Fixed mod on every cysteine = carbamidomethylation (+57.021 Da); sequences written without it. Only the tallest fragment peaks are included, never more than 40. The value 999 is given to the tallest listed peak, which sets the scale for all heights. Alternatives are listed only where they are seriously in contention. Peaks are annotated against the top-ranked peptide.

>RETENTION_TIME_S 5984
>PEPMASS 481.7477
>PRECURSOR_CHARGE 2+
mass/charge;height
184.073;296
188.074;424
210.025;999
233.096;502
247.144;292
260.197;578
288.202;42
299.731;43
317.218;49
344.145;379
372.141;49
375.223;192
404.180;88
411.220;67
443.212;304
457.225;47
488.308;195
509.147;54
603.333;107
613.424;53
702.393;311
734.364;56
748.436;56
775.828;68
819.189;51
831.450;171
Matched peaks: 260.20 (y2), 375.22 (y3), 488.31 (y4), 603.33 (y5), 831.45 (y7), 233.10 (a2), 344.15 (int EVD), 443.21 (int VDID)
Candidate: MEVDIDIK
Estimated confidence: 99%
Competing matches: none in contention
Chemical formula: C41H71N9O15S
Cleavages seen: 5 of 7
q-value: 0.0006
Measured neutral mass: 961.481 Da
Order not shown by the fragments: E2-V3, I7-K8

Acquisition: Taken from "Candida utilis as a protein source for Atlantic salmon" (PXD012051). Source species: Salmo salar. Sample conditions: material: blood plasma. Enzymatic digestion was performed using trypsin. These spectra were measured on Q Exactive.